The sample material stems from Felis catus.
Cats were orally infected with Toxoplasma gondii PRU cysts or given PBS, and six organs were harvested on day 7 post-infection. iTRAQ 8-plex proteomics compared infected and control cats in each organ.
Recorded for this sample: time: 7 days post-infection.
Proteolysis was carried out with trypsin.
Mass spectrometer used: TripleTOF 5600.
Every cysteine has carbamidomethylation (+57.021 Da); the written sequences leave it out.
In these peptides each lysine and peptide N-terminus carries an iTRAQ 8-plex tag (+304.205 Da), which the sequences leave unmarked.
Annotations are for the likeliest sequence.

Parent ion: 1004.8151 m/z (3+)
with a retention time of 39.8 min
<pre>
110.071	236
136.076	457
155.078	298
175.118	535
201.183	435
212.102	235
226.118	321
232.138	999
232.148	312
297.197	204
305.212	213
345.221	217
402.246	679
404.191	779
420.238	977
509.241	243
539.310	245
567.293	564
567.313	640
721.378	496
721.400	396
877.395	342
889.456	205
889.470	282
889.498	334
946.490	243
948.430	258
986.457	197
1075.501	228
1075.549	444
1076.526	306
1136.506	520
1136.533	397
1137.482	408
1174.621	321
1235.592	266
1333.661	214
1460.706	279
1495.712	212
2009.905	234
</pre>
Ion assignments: 136.08 (immonium Y), 175.12 (y1), 212.10 (int. GPG), 226.12 (int. GPA), 232.14 (y2), 305.21 (whole tag), 404.19 (y4), 420.24 (b1), 509.24 (int. PGPAGE), 539.31 (a2), 567.31 (b2), 721.38 (b4), 877.40 (y8), 889.47 (b6), 946.49 (b7), 948.43 (y9), 1075.55 (b8), 1136.51 (y11), 1174.62 (b9), 1235.59 (y12), 1460.71 (y15), 1495.71 (b12)
Top candidate: DFPGPAGEVSAYGPGAVSTAMVQDGDGR
Match probability: 99%
Calculated mass: 3011.4238 Da | Precursor mass error: -0.1 ppm | Intensity explained: 61% | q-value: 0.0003 | Protein match: FERM domain-containing protein (EPB41L2, A0ABI7X4X9) | Location: 557-584 | Protein's organism: Felis catus | Residues whose order the peaks leave open: P3-G4, P5-A6, S10-Y12, P14-A16, S18-T19, M21-D24, G25-D26